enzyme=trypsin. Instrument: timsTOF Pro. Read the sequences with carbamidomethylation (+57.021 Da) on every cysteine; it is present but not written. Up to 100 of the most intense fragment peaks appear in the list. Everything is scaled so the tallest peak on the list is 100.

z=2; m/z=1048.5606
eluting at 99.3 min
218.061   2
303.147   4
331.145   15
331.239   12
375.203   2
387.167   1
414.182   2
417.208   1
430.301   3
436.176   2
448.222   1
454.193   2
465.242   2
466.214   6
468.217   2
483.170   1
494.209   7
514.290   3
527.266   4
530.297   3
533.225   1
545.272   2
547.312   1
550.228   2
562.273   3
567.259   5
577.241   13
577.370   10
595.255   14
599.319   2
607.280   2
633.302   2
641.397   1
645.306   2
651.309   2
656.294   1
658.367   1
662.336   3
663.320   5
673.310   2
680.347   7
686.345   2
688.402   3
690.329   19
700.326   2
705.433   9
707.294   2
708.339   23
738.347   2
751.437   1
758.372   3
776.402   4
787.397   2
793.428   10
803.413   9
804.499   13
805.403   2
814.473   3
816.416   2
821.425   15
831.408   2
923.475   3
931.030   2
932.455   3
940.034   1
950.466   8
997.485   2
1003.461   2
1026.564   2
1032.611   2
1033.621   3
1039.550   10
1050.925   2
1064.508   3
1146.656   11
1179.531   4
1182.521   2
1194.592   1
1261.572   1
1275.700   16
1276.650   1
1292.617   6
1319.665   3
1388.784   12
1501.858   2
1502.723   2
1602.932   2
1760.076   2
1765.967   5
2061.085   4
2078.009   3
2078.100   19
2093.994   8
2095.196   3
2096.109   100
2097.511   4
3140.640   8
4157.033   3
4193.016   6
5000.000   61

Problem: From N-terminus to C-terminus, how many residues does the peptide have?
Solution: The peptide is 18 residues long.

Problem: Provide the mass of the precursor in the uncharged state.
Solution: From (m/z − 1.00728) × 2 we get 2095.107 Da.

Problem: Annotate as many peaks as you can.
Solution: y3 331.239; y4 430.301; y5 577.370; y6 705.433; y7 804.499; y9 1032.611; y10 1146.656; y11 1275.700; y12 1388.784; y13 1501.858; y13^2 751.437; y14 1602.932; y15 1765.967; y16^2 940.034; b2 218.061; b3 331.145; b4 494.209; b5 595.255; b6 708.339; b7 821.425; b8 950.466; b9 1064.508; b10 1179.531; b11 1292.617; y6-NH3 688.402; y16-H2O^2 931.030; b5-H2O 577.241; b6-H2O 690.329; b7-H2O 803.413; b8-H2O 932.455; b13-NH3 1502.723; a3 303.147; a4 466.214; a5 567.259; a6 680.347; a7 793.428; prec-H2O^2 1039.550; prec 2096.109; internal VQF 375.203

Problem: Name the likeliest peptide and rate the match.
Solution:
1) CGLYTLLENDIVQFVIAK: almost certain, 99%